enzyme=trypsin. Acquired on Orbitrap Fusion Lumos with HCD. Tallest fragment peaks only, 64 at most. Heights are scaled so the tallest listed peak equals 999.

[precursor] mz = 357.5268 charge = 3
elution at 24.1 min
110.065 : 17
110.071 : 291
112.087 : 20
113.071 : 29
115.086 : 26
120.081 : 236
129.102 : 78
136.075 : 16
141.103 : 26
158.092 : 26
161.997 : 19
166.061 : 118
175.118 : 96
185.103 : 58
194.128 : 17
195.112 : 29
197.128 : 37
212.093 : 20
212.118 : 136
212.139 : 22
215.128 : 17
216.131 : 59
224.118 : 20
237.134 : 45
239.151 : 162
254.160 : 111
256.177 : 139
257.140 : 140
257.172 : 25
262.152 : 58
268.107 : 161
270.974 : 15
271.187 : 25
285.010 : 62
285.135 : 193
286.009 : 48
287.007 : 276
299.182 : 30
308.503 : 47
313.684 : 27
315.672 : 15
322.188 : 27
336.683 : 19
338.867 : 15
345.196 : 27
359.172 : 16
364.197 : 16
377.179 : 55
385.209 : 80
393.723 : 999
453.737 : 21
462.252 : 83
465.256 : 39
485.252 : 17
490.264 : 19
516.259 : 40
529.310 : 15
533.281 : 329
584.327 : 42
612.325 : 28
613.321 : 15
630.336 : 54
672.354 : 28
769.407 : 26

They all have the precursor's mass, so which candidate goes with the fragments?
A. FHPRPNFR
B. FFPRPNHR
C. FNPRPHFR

A.

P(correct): 0.99
Annotation:
ion	m/z
imm. H	110.071
imm. R-NH3	112.087
imm. F	120.081
y1-NH3	158.092
y1	175.118
internal PR	254.160
a2	257.140
b2	285.135
y7+++	308.503
y2	322.188
y5-NH3++	336.683
y5++	345.196
internal PNF	359.172
y6-NH3++	385.209
y6++	393.723
y7-NH3++	453.737
y7++	462.252
internal PRPN	465.256
y4-NH3	516.259
y4	533.281
internal PRPNF	612.325
y5-NH3	672.354
y6-NH3	769.407